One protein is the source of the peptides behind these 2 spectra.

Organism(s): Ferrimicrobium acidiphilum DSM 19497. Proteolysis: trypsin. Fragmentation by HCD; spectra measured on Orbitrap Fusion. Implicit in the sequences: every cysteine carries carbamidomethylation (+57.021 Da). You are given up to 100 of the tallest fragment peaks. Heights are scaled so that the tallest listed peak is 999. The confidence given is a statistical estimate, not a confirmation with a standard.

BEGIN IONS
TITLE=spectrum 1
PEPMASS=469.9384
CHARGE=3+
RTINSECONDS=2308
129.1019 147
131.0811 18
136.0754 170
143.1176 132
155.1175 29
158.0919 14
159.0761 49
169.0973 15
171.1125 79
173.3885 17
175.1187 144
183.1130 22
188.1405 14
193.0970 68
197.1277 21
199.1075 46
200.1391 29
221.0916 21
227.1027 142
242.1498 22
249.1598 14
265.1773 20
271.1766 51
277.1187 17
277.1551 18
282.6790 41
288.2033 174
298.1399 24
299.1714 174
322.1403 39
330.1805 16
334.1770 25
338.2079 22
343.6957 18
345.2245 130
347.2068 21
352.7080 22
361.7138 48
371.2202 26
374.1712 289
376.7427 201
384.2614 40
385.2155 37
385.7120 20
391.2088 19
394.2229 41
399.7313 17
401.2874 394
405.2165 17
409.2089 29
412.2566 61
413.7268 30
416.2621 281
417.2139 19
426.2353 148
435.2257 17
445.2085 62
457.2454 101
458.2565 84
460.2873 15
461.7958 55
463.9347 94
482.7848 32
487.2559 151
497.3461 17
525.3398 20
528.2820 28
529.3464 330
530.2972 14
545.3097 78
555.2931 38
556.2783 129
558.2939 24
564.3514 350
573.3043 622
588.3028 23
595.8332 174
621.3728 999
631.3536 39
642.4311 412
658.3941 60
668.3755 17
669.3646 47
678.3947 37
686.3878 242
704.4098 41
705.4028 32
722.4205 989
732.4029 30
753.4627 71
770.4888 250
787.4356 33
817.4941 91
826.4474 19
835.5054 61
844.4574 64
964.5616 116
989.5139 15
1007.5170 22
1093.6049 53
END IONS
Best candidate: KAPEFLTGYLLR
Conf.: 99%
Fragment assignments: y1 +R 175.1187; y2 +L 288.2033; y3 +L 401.2874; y4 +Y 564.3514; y4(2+) 282.6790; y5 +G 621.3728; y6 +T 722.4205; y6(2+) 361.7138; y7 +L 835.5054; b2 +KA 200.1391; b4 +PE 426.2353; b5 +F 573.3043; b6 +L 686.3878; b6(2+) 343.6957; b7 +T 787.4356; b7(2+) 394.2229; b8 +G 844.4574; b9 +Y 1007.5170; y1-17 158.0919; y2-17 271.1766; y3-17 384.2614; y6-18 704.4098; y6-18(2+) 352.7080; y7-18 817.4941; y8-18 964.5616; y8-18(2+) 482.7848; y9-18 1093.6049; y10-18(2+) 595.8332; y11-18(2+) 631.3536; b2-17 183.1130; b4-17 409.2089; b5-18 555.2931; b5-17 556.2783; b6-18 668.3755; b6-17 669.3646; b7-18(2+) 385.2155; b7-17(2+) 385.7120; b8-18 826.4474; b8-18(2+) 413.7268; b9-18 989.5139; a5 545.3097; a6 658.3941; prec-18(3+) 463.9347; int. TG-28 131.0811; int. TG 159.0761; int. AP 169.0973; int. GY-28 193.0970; int. PE-28 199.1075; int. GY 221.0916; int. PE 227.1027; int. YL-28 249.1598; int. EF 277.1187; int. YL 277.1551; int. APE 298.1399; int. TGY 322.1403; int. GYL 334.1770; int. PEF 374.1712; int. LTGY 435.2257; int. APEF 445.2085; int. PEFL 487.2559; int. PEFLT 588.3028; Y immonium 136.0754
Probable second peptide in the scan: GLQLLAGLR/2 at m/z 470.80, with b2 171.1125; b3 299.1714; y3 345.2245; b4 412.2566; y4 416.2621; b5 525.3398; y5 529.3464; y6 642.4311; y7 770.4888

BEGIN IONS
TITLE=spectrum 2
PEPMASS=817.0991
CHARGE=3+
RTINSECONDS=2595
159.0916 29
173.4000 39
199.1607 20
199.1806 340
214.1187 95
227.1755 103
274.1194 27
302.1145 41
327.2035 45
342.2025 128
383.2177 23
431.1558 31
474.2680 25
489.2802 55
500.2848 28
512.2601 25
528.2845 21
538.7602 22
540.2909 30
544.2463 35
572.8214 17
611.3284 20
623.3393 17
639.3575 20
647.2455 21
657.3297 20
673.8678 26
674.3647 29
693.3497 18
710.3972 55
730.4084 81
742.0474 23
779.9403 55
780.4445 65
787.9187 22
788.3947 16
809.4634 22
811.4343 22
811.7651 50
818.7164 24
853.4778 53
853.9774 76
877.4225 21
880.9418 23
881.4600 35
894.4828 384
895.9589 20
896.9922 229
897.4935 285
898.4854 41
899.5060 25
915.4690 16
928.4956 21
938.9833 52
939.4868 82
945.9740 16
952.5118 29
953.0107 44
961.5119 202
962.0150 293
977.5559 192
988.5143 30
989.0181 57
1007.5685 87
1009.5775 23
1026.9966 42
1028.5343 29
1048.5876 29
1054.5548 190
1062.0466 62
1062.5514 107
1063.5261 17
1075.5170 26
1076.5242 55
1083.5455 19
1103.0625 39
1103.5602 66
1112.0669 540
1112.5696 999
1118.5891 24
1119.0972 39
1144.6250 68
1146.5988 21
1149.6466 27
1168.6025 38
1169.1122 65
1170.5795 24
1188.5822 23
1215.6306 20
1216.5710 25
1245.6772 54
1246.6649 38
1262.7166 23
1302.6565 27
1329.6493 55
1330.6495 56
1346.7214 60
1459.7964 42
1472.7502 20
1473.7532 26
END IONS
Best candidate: LIDWESFVLTTHLPSVVEHAR
Conf.: 99%
Fragment assignments: y3 +HAR 383.2177; y4 +E 512.2601; y5 +V 611.3284; y6 +V 710.3972; y8 +PS 894.4828; y9 +L 1007.5685; y10 +H 1144.6250; y10(2+) 572.8214; y11 +T 1245.6772; y11(2+) 623.3393; y12 +T 1346.7214; y12(2+) 673.8678; y13 +L 1459.7964; y13(2+) 730.4084; y14(2+) +V 779.9403; y15(2+) +F 853.4778; y16(2+) +S 896.9922; y17(2+) +E 961.5119; y18(2+) +W 1054.5548; y19(2+) +D 1112.0669; y20(2+) +I 1168.6025; b2 +LI 227.1755; b3 +D 342.2025; b4 +W 528.2845; b5 +E 657.3297; y17-18(2+) 952.5118; y17-17(2+) 953.0107; y19-18(2+) 1103.0625; a2 199.1806; a4 500.2848; prec-17(3+) 811.4343; int. DW-28 274.1194; int. DW 302.1145; int. DWE 431.1558; int. IDWE 544.2463; W immonium 159.0916; y12(2+)+i 674.3647; y14(2+)+i 780.4445; prec-17(3+)+i 811.7651; y15(2+)+i 853.9774; y16(2+)+i 897.4935; y17(2+)+i 962.0150; y19-18(2+)+i 1103.5602; y19(2+)+i 1112.5696; y20(2+)+i 1169.1122

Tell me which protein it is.
Short chain dehydrogenase (FEAC_14400, A0A0D8FU45).

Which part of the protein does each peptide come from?
LIDWESFVLTTHLPSVVEHAR (494-514), KAPEFLTGYLLR (618-629).

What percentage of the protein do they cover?
33/774 residues (4%).